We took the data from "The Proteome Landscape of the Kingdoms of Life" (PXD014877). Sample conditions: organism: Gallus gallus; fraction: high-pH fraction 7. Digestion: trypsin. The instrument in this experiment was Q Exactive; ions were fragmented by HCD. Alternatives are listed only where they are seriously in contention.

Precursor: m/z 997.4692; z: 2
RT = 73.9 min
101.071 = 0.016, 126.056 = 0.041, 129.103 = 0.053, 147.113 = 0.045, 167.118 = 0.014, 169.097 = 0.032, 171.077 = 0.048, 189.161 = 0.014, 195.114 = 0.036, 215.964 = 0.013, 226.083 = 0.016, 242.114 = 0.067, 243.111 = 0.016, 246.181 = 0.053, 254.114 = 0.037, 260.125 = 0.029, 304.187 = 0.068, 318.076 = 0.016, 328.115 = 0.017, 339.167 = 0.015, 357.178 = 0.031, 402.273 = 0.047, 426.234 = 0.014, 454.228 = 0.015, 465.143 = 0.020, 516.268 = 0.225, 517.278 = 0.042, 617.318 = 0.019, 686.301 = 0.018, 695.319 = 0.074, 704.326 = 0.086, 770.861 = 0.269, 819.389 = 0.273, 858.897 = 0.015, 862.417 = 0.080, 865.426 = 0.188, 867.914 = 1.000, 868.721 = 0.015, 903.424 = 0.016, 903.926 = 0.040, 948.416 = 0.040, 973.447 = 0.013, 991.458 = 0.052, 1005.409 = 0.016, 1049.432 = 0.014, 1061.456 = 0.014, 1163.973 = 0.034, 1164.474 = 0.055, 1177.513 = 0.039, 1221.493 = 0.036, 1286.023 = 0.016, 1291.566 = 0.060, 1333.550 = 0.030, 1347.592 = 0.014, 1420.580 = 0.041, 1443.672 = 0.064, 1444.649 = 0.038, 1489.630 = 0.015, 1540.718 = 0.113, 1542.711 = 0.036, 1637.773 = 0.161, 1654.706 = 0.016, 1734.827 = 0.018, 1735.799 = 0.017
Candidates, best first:
1. TSAPPPPGN(deam)EEEAAENGVVK, probability 65%
2. TSAPPPPGNEEEAAEN(deam)GVVK, probability 10%
Measured neutral mass: 1992.924 Da
Peak annotations for the first candidate:
y1-H2O+ 129.103
y1+ 147.113
internal PP-CO 167.118
internal AP 169.097
b2-H2O+ 171.077
internal PP 195.114
b3-H2O+ 242.114
y2+ 246.181
b3+ 260.125
b4-H2O+ 339.167
b4+ 357.178
y4+ 402.273
a5+ 426.234
b5+ 454.228
y15++ 770.861
y16++ 819.389
y17++ 867.914
b11-NH3+ 1061.456
y14+ 1443.672
y15+ 1540.718
y16+ 1637.773
y17+ 1734.827